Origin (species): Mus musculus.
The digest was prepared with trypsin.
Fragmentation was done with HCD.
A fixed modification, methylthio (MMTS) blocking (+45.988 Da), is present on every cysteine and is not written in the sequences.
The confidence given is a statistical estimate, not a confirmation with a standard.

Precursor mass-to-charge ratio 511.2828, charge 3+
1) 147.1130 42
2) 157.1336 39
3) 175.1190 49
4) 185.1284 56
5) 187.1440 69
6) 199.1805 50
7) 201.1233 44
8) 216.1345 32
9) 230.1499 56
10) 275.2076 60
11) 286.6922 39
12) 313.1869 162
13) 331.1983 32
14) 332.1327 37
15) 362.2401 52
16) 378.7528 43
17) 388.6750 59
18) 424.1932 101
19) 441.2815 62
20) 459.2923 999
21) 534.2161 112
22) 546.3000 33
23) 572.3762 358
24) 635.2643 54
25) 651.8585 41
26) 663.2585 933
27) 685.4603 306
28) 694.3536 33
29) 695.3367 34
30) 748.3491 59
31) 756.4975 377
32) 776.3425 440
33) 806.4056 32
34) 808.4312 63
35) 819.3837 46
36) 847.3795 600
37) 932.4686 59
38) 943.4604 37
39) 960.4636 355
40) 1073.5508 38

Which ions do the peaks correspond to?
147.1130 y1, 157.1336 internal IA-CO, 185.1284 internal IA, 216.1345 internal SK, 230.1499 y4++, 275.2076 y2, 286.6922 y5++, 313.1869 internal PSK, 332.1327 b5++, 362.2401 y3, 378.7528 y7++, 388.6750 b6++, 424.1932 b7++, 441.2815 y4-H2O, 459.2923 y4, 534.2161 b4, 572.3762 y5, 635.2643 a5, 663.2585 b5, 685.4603 y6, 748.3491 a6, 756.4975 y7, 776.3425 b6, 819.3837 a7, 847.3795 b7, 932.4686 a8, 960.4636 b8, 1073.5508 b9

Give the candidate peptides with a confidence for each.
RVCEEIAIIPSKK [99%]